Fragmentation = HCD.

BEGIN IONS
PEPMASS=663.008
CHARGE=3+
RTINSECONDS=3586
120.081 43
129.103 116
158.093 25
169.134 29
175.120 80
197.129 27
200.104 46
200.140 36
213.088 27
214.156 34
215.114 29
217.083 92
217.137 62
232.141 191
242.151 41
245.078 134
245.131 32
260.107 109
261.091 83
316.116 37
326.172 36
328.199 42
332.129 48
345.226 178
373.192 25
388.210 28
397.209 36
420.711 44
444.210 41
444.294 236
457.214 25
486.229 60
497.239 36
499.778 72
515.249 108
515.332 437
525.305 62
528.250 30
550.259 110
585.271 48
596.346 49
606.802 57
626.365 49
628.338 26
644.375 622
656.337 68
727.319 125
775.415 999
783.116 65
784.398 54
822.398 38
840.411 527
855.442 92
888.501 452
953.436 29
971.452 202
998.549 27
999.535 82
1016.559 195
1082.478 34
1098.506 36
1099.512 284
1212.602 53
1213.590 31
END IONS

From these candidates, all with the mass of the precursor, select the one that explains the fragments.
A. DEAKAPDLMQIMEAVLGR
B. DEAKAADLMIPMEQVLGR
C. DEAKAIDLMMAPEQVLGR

A.

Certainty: 0.99
Fragment matches: y7+ 775.415, y6+ 644.375, b8+ 840.411, y8+ 888.501, y5+ 515.332, b10+ 1099.512, y4+ 444.294, b9+ 971.452, y9+ 1016.559, y2+ 232.141, y3+ 345.226, b2+ 245.078, b10++ 550.259, internal MQ 260.107, b5+ 515.249, a2+ 217.083, internal ME 261.091, y9-NH3+ 999.535, y1+ 175.120, y9-H2O++ 499.778, internal LM-CO 217.137, b9++ 486.229, b11++ 606.802, b11+ 1212.602, y6-H2O+ 626.365, internal PDLMQ 585.271, internal MEA 332.129, b8++ 420.711, y3-NH3+ 328.199, b4+ 444.210, internal QI 242.151, b8-H2O+ 822.398, b3+ 316.116, internal APDL 397.209, b5-H2O+ 497.239, internal AK 200.140, internal PDL 326.172, internal QI-CO 214.156, b10-NH3+ 1082.478, internal LM 245.131, b9-H2O+ 953.436, y2-NH3+ 215.114, y7++ 388.210, internal PD 213.088, y9-H2O+ 998.549, internal PDLM 457.214, y1-NH3+ 158.093, internal LMQ 373.192